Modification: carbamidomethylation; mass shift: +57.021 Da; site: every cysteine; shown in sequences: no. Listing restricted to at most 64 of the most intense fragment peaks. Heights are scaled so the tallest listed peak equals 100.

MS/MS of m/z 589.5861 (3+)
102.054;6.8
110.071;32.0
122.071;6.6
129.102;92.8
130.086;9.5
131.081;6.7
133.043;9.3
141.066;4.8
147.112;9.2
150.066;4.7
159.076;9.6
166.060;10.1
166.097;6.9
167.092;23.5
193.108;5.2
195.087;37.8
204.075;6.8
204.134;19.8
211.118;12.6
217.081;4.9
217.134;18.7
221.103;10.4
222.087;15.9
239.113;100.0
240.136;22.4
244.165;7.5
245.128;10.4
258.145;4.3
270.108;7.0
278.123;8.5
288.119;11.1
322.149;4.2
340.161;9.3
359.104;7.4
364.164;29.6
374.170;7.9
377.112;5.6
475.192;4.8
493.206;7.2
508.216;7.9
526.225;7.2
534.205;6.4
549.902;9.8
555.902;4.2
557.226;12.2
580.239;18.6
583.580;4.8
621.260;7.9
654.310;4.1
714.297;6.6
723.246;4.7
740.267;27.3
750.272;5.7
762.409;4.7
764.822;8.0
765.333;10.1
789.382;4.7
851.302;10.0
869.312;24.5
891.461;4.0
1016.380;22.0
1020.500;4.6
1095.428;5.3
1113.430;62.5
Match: THTGEKPFECSECGK [high]
Mods: only the fixed ones; Elemental formula: C72H111N21O27S2; Error: -2.0 ppm; Backbone bonds with an ion: 13 of 14; Stretches of unproven order: G4-E5
Annotated peaks:
102.054;6.8 imm. E
110.071;32.0 imm. H
122.071;6.6 ?
129.102;92.8 y1-H2O
130.086;9.5 y1-NH3
131.081;6.7 internal TG-CO
133.043;9.3 imm. C(cam)
141.066;4.8 internal TG-H2O
147.112;9.2 y1
150.066;4.7 ?
159.076;9.6 internal TG
166.060;10.1 ?
166.097;6.9 ?
167.092;23.5 ?
193.108;5.2 ?
195.087;37.8 ?
204.075;6.8 ?
204.134;19.8 y2
211.118;12.6 a2
217.081;4.9 internal SE
217.134;18.7 internal PF-CO
221.103;10.4 b2-H2O
222.087;15.9 ?
239.113;100.0 b2
240.136;22.4 ?
244.165;7.5 ?
245.128;10.4 internal PF
258.145;4.3 internal EK
270.108;7.0 internal TGE-H2O
278.123;8.5 ?
288.119;11.1 internal TGE
322.149;4.2 b3-H2O
340.161;9.3 b3
359.104;7.4 internal ECS-H2O
364.164;29.6 y3
374.170;7.9 internal PFE
377.112;5.6 internal ECS
475.192;4.8 y4-H2O
493.206;7.2 y4
508.216;7.9 b5-H2O
526.225;7.2 b5
534.205;6.4 ?
549.902;9.8 ?
555.902;4.2 y14^3
557.226;12.2 ?
580.239;18.6 y5
583.580;4.8 prec-H2O^3
621.260;7.9 ?
654.310;4.1 ?
714.297;6.6 y12^2
723.246;4.7 y6-NH3
740.267;27.3 y6
750.272;5.7 internal PFECSE
762.409;4.7 ?
764.822;8.0 y13^2
765.333;10.1 ?
789.382;4.7 ?
851.302;10.0 y7-H2O
869.312;24.5 y7
891.461;4.0 ?
1016.380;22.0 y8
1020.500;4.6 ?
1095.428;5.3 y9-H2O
1113.430;62.5 y9

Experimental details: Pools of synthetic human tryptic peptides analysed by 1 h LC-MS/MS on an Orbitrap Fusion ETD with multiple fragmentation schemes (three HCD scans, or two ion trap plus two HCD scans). Conditions of this sample: run type: standard. Fragmentation used: HCD. The peptides are synthetic standards.